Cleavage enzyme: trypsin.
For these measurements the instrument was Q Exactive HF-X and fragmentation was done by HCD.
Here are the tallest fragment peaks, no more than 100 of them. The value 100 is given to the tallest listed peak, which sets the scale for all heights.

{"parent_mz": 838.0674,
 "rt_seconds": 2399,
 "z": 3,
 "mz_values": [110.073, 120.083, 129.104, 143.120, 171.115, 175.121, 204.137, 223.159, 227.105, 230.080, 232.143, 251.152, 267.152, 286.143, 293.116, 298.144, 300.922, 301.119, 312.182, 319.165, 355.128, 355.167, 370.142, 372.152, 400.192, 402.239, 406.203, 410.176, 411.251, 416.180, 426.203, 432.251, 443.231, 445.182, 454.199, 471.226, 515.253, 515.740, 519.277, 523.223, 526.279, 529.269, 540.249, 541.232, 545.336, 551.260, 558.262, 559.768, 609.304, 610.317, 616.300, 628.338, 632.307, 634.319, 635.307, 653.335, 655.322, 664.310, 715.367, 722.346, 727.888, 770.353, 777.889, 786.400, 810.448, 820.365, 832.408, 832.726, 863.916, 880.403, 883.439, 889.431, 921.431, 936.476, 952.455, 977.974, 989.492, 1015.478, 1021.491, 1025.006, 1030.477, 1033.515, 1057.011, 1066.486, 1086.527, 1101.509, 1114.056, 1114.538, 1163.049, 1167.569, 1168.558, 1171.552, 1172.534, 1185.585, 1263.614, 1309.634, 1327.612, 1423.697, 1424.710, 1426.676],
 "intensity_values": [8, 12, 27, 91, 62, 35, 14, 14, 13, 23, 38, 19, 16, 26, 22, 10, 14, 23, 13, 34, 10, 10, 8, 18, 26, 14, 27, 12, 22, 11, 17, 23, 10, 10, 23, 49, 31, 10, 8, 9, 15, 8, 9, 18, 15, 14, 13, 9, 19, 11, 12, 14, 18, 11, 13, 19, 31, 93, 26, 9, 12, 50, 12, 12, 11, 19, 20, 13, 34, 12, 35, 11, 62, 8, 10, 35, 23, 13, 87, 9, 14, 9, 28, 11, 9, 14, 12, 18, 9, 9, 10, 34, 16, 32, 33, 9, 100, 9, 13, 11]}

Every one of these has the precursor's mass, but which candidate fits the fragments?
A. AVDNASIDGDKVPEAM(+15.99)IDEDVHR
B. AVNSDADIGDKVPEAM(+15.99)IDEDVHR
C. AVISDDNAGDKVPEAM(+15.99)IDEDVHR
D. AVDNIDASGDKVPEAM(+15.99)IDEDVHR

Option: A; peptide: AVDNASIDGDKVPEAM(+15.99)IDEDVHR. For the b and y ions, the match counts are 27 for A, 22 for B, 20 for C and 22 for D.

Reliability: 99%
Matched peaks: y1 = 175.121, y2 = 312.182, y3 = 411.251, y4 = 526.279, y5 = 655.322, y6 = 770.353, y7 = 883.439, y8 = 1030.477, y8(2+) = 515.740, y9 = 1101.509, y9(2+) = 551.260, y11 = 1327.612, y11(2+) = 664.310, y12 = 1426.676, y13(2+) = 777.889, y15(2+) = 863.916, y16(2+) = 921.431, y17(2+) = 977.974, y18(2+) = 1021.491, y19(2+) = 1057.011, y21(2+) = 1171.552, b2 = 171.115, b3 = 286.143, b4 = 400.192, b5 = 471.226, b6 = 558.262, b11 = 1086.527, b12 = 1185.585, y11-CH4SO = 1263.614, y11-CH4SO(2+) = 632.307, y16-CH4SO(2+) = 889.431, y18-CH4SO(2+) = 989.492, y19-CH4SO(2+) = 1025.006, b5-NH3 = 454.199, b6-H2O = 540.249, b6-NH3 = 541.232, b7-H2O = 653.335, b12-H2O = 1167.569, b12-NH3 = 1168.558, a2 = 143.120, a5 = 443.231, int. PE = 227.105, int. DN = 230.080, int. PEA = 298.144, int. DNA = 301.119, int. DGDK = 416.180, int. PEAM(+15.99) = 445.182, imm H = 110.073